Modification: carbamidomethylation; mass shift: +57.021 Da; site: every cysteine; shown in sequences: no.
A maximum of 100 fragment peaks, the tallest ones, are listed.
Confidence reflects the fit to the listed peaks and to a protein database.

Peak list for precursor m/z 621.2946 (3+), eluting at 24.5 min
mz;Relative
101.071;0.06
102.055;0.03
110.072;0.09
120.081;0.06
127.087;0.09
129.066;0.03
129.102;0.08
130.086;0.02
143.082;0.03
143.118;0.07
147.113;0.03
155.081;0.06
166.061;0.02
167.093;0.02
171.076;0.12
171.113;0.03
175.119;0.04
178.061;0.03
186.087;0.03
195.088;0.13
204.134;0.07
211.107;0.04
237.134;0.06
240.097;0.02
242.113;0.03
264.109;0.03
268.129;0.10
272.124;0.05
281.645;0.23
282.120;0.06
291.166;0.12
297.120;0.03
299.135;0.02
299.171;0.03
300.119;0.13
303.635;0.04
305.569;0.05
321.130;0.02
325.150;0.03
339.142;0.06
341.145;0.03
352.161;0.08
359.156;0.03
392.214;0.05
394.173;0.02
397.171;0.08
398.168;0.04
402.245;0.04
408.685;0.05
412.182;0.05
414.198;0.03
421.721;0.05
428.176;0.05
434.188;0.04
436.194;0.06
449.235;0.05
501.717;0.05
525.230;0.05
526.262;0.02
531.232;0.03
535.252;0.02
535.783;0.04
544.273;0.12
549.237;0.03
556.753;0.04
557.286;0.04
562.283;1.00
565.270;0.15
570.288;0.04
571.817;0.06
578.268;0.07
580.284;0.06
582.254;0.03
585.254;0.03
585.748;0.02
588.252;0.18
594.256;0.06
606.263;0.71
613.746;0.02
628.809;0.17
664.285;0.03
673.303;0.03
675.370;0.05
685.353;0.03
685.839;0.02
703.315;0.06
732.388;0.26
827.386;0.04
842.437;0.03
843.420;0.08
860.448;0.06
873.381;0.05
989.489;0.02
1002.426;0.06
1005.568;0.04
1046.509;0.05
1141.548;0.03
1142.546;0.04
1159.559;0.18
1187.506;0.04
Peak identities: 562.283 = y6, 606.263 = b7, 732.388 = y8, 281.645 = y6++, 1159.559 = y12, 588.252 = b7-H2O, 628.809 = y13++, 195.088 = b2, 300.119 = int P(ox)GE, 291.166 = y3, 544.273 = y6-H2O, 171.076 = int P(ox)G, 268.129 = int GPP(ox), 127.087 = int GP-CO, 110.072 = imm(H), 352.161 = b8++, 843.420 = y9-NH3, 129.102 = y1-H2O, 397.171 = int PP(ox)GE, 143.118 = int GL-CO, 578.268 = a7, 204.134 = y2, 1002.426 = b11, 282.120 = b3, 860.448 = y9, 155.081 = int GP, 339.142 = b4, 703.315 = b8, 436.194 = b5, 580.284 = y12++, 594.256 = b13++, 101.071 = imm(Q), 428.176 = int P(ox)GEQ, 449.235 = y5, 272.124 = int P(ox)GT, 675.370 = y7, 1046.509 = y11, 421.721 = y9-H2O++, 501.717 = b11++, 392.214 = y4, 408.685 = b9++, 525.230 = int PP(ox)GEQ, 873.381 = b10, 1187.506 = b13, 303.635 = b7++, 398.168 = int PP(ox)GE isotope, 211.107 = int PP(ox), 147.113 = y1, 585.254 = b13-H2O++, 102.055 = imm(E), 264.109 = b3-H2O, 325.150 = int GPP(ox)G, 143.082 = int P(ox)G-CO, 186.087 = int QG, 549.237 = b6, 171.113 = int GL, 842.437 = y9-H2O, 299.171 = int QGL, 242.113 = int SGP, 1141.548 = y12-H2O, 531.232 = b6-H2O, 582.254 = int PP(ox)GEQG, 359.156 = int P(ox)GTS, 989.489 = y10, 321.130 = b4-H2O, 535.252 = int PP(ox)GPP(ox)G, 130.086 = y1-NH3, 167.093 = a2, 585.748 = b13-NH3++
Sequence: GHSGPP(ox)GPP(ox)GEQGLP(ox)GTSGK
Estimated probability: 90%
Elemental formula: C77H120N24O30
Theoretical neutral mass: 1860.8602 Da
Precursor mass error: +0.9 ppm
Explained intensity: 83%
Neutral mass: 1860.862 Da

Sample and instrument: The specimen is from Mus musculus. The sample: treatment: pulsed SILAC heavy lysine diet. Proteins were cut into peptides with trypsin. Ion dissociation was performed by HCD.